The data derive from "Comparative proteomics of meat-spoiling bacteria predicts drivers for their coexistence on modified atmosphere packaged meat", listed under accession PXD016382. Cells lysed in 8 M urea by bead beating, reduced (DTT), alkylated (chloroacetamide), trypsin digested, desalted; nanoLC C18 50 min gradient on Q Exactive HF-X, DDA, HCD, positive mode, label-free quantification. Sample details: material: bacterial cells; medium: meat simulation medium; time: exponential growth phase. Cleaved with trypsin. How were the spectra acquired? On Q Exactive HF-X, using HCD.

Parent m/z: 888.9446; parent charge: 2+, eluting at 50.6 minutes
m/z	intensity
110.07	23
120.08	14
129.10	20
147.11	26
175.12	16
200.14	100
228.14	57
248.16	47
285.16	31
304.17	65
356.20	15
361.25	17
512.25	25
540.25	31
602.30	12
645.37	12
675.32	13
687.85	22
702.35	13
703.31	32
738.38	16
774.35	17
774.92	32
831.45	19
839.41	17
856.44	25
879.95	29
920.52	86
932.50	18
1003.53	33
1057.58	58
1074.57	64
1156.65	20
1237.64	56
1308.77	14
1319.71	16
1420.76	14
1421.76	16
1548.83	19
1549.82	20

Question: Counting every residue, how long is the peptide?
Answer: It contains 15 residues.

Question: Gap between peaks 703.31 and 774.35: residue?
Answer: The spacing comes out at 71.04. That corresponds to alanine (A), residue mass 71.04.

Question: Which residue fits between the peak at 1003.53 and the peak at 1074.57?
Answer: It works out to 71.04, which fits alanine (A) (residue mass 71.04).

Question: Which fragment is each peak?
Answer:
  175.12 y1 +R
  304.17 y2 +E
  645.37 y5 +LLD
  831.45 y6 +W
  932.50 y7 +T
  1003.53 y8 +A
  1074.57 y9 +A
  1237.64 y10 +Y
  687.85 y11(2+) +H
  738.38 y12(2+) +T
  839.41 y14(2+) +SD
  540.25 b5
  703.31 b6 +Y
  774.35 b7 +A
  512.25 a5
  675.32 a6
  110.07 imm H

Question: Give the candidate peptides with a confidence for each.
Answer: VSDTHYAATWLLDER
How sure: confident, 99%
Probably co-isolated: NIGATYVHPDVTFLTK (2+, m/z 888.48): y1 147.11, b2 228.14, y2 248.16, b3 285.16, b4 356.20, y3 361.25, b8 856.44, y8 920.52, y9 1057.58, y10 1156.65, y11 1319.71, y12 1420.76, y14 1548.83